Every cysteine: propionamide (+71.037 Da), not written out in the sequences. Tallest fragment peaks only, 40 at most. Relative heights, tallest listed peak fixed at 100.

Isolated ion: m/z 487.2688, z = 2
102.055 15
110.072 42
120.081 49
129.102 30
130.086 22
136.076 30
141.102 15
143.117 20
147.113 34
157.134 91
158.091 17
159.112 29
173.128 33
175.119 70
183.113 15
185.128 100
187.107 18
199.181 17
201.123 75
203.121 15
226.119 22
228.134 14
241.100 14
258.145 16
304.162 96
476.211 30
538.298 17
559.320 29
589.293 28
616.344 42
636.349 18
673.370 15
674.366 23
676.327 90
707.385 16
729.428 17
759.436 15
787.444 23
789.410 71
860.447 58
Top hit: IALSLGDER, 0.99
Monoisotopic mass: 972.5240 Da
Explained intensity: 58%
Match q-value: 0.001
Observed mass: 972.523 Da
Cleavage: one end was not made by the enzyme
Residues the ladder does not order: G6-D7
Assignments: 185.128 -> b2, 304.162 -> y2, 157.134 -> a2, 676.327 -> y6, 201.123 -> internal-LS, 789.410 -> y7, 175.119 -> y1, 860.447 -> y8, 173.128 -> internal-LS-CO, 476.211 -> y4, 589.293 -> y5, 158.091 -> y1-NH3, 258.145 -> internal-SLG, 102.055 -> immonium E, 183.113 -> internal-LS-H2O

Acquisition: Cleaved with trypsin. These spectra were measured on Q Exactive.